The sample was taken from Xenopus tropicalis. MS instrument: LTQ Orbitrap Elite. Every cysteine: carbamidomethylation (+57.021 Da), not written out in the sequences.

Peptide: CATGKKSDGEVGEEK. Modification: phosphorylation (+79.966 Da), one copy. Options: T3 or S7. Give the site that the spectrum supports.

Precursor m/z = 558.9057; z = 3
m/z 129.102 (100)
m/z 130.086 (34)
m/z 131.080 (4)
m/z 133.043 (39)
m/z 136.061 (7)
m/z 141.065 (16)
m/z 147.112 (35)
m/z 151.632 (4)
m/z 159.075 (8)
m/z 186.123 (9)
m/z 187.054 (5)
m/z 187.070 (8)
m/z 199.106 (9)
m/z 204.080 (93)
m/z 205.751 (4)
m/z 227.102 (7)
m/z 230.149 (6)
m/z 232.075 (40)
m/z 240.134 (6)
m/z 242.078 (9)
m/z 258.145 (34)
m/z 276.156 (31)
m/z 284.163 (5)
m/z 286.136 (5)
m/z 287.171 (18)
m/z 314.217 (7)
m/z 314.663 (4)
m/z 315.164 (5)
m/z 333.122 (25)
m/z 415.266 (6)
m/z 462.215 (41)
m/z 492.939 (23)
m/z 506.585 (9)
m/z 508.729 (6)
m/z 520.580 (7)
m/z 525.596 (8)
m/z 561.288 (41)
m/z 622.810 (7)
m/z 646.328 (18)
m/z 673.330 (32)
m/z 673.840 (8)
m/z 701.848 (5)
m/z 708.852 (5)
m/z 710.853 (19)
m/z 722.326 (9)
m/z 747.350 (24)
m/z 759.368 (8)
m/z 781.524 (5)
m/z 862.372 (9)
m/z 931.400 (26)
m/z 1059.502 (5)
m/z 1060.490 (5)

The site of modification is S7; the peptide is CATGKKS(ph)DGEVGEEK. S7 fits b3 at 333.122 and b6 at 646.328; the alternative, T3, fails to.

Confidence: 99%
Peak assignments:
y1	147.112
y2	276.156
y4	462.215
y5	561.288
y7	747.350
y8	862.372
y13^2	722.326
b2	232.075
b3	333.122
b6	646.328
y1-H2O	129.102
y1-NH3	130.086
y2-H2O	258.145
y9-H3PO4	931.400
y10-H3PO4	1059.502
y12-H3PO4^2	622.810
y14-H3PO4^2	708.852
b6-H2O^2	314.663
b10-H3PO4^2	508.729
a1	133.043
a2	204.080
TG-CO internal	131.080
TG-H2O internal	141.065
TG internal	159.075
GK internal	186.123
GE internal	187.070
GEV internal	286.136
TGK internal	287.171
GKK internal	314.217
TGKK internal	415.266
y10-H3PO4+i	1060.490